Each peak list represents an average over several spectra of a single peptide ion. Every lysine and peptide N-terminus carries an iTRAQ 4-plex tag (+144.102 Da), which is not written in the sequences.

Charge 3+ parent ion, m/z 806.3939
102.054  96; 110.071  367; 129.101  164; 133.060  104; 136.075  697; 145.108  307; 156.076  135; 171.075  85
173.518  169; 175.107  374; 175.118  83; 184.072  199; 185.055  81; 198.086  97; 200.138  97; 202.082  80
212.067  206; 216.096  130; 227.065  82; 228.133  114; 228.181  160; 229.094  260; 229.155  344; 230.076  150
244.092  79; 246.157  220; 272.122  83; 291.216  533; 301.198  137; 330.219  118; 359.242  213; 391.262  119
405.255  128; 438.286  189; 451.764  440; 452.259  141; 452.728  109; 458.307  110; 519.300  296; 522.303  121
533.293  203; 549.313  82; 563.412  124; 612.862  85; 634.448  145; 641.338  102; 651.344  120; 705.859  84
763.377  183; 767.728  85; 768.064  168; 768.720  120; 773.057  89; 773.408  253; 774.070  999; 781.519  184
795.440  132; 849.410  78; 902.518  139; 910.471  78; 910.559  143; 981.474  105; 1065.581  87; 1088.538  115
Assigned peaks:
291.216  y1 +K
563.412  y2 +K
634.448  y3 +A
781.519  y4 +F
391.262  y4(2+)
910.559  y5 +E
612.862  y8(2+) +NTV
246.157  b1 +T
359.242  b2 +I
522.303  b3 +Y
651.344  b4 +E
849.410  b6-H3PO4
102.054  immonium E
136.075  immonium Y
145.108  cleaved tag
Best hit: TIYEES[Phospho]MDNTVEFAKK (prob. 0.95)
Chemical formula: C95[13C]9H166N22[15N]3O36PS
Bonds covered: 10 of 15

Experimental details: The sample was prepared from Plasmodium falciparum. The technique used to fragment the peptides was HCD.